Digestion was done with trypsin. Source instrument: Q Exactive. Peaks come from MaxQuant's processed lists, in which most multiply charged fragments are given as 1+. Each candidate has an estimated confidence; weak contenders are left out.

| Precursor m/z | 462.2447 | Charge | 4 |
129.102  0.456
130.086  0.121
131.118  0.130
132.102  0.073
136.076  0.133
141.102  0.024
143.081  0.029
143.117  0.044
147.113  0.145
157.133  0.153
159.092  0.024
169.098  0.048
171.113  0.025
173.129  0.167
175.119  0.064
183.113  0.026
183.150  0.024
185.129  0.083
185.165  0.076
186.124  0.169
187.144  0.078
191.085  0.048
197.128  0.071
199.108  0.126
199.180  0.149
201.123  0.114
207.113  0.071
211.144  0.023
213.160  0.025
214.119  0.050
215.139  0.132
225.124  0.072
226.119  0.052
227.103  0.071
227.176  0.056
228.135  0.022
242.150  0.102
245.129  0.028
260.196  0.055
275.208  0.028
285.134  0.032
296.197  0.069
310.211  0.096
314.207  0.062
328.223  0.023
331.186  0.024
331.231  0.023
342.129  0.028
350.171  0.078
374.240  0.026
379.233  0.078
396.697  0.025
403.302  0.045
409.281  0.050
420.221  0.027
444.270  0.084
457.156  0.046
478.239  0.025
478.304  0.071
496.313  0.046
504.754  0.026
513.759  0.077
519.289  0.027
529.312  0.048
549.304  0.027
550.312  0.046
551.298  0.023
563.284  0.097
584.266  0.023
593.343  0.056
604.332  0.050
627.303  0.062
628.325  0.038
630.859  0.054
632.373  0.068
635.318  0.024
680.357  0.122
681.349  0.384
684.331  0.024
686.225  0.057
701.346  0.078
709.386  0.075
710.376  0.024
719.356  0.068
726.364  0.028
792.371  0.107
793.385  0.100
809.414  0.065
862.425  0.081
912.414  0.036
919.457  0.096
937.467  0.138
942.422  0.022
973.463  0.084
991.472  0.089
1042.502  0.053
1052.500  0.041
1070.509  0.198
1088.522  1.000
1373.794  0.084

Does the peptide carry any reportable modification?
The answer is no.

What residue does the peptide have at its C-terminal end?
The residue is lysine (K).

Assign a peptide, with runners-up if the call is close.
1. ILTVLSMPEDDNDKKK	almost certain

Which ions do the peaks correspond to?
y1-H2O (129.102); y1-NH3 (130.086); y1 (147.113); a2 (199.180); b2 (227.176); y2 (275.208); internal-LTV-H2O (296.197); b3-H2O (310.211); internal-LTV (314.207); b3 (328.223); internal-PED (342.129); y3 (403.302); b4-H2O (409.281); internal-PEDD (457.156); y5 (632.373); internal-PEDDND (686.225); y7 (862.425); y8-H2O (973.463); y8 (991.472); y9-H2O (1070.509); y9 (1088.522)

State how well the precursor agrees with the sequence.
Error in ppm: -3.1 (calculated m/z 462.2461).

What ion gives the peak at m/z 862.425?
Identity of m/z 862.425: y7 - the last 7 residues (DDNDKKK), charge 1+.